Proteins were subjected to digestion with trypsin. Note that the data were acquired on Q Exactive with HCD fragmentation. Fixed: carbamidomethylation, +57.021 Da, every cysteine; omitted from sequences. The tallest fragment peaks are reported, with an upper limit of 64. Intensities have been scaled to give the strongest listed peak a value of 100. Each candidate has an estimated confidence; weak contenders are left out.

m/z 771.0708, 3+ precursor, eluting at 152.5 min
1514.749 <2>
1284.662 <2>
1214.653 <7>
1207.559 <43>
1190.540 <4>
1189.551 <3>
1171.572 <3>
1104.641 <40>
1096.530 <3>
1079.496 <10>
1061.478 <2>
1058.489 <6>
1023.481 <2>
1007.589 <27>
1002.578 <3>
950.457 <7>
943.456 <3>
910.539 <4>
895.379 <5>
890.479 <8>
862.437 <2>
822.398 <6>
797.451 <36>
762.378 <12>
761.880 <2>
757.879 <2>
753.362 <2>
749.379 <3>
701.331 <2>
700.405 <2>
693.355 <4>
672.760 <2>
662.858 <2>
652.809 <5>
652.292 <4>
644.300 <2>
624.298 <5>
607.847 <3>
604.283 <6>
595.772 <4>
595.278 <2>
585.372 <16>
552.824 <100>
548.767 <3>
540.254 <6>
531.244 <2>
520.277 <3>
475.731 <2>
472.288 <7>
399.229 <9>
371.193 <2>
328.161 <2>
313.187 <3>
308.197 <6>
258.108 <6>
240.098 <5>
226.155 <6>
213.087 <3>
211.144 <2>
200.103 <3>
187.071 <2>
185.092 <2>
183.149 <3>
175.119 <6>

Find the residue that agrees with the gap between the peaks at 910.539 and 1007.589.
Observed 97.050, residue mass 97.053, matched to proline (P).

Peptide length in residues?
21 residues in total.

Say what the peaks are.
* 175.119 = y1
* 183.149 = PL-CO internal
* 185.092 = PS internal
* 187.071 = GE internal
* 211.144 = PL internal
* 213.087 = PD internal
* 226.155 = b2
* 240.098 = EQ-H2O internal
* 258.108 = EQ internal
* 308.197 = PPL internal
* 313.187 = b3
* 399.229 = y7^2
* 472.288 = y4
* 475.731 = b9^2
* 520.277 = PPLPD internal
* 531.244 = b10-H2O^2
* 540.254 = b10^2
* 552.824 = y10^2
* 585.372 = y5
* 595.278 = b11-H2O^2
* 595.772 = b11-NH3^2
* 604.283 = b11^2
* 607.847 = y11-H2O^2
* 644.300 = b12-NH3^2
* 652.809 = b12^2
* 693.355 = b7
* 700.405 = y6
* 701.331 = b13^2
* 757.879 = b14^2
* 797.451 = y7
* 822.398 = b8
* 910.539 = y8
* 950.457 = b9
* 1007.589 = y9
* 1079.496 = b10
* 1104.641 = y10
* 1189.551 = b11-H2O
* 1190.540 = b11-NH3
* 1207.559 = b11
* 1514.749 = b14

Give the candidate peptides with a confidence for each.
KPSPPGEEQEQPPLPDLPSLR (very high)

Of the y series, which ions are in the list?
y1, y4, y5, y6, y7, y8, y9 and y10.

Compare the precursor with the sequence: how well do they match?
The deviation from the calculated m/z of 771.0691 is +2.2 ppm.

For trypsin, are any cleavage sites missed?
Missed cleavages: none.

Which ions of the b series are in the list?
b2, b3, b7, b8, b9, b10, b11, b12, b13 and b14.